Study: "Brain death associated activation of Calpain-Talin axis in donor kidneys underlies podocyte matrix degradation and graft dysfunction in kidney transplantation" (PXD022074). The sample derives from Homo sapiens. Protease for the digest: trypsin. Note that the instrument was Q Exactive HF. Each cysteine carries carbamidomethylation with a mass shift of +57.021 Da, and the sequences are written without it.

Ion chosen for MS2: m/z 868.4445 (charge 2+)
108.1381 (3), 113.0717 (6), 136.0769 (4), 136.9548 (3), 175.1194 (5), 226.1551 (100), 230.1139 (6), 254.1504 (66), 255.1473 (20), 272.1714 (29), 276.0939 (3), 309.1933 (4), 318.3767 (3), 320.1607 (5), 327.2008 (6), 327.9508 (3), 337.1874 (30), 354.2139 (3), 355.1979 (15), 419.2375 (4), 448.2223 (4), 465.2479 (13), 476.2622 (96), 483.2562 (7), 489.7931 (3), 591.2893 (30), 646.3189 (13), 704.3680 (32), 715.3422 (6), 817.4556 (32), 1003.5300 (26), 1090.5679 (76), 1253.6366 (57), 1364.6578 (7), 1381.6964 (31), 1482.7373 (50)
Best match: (+26)-NLTQYSWLLDGFPR
Probability correct: 85%
Alternative assignments: something else (prob. 15%)
Modifications: an acetaldehyde adduct on the N-terminus
Calculated monoisotopic mass: 1734.8730 Da
Explained intensity: 96%
Source protein: GTP:AMP phosphotransferase AK3, mitochondrial (AK3, Q9UIJ7)
Location: 81-94
Taxon: Homo sapiens
Measured neutral mass: 1734.874 Da
Annotated peaks: a1 113.0717, immonium Y 136.0769, y1 175.1194, a2 226.1551, int. TQ 230.1139, b2 254.1504, y2-NH3 255.1473, y2 272.1714, a3 327.2008, b3-H2O 337.1874, b3 355.1979, y3 419.2375, b4-H2O 465.2479, y4 476.2622, b4 483.2562, y5 591.2893, b5 646.3189, y6 704.3680, b6-H2O 715.3422, y7 817.4556, y8 1003.5300, y9 1090.5679, y10 1253.6366, y11-NH3 1364.6578, y11 1381.6964, y12 1482.7373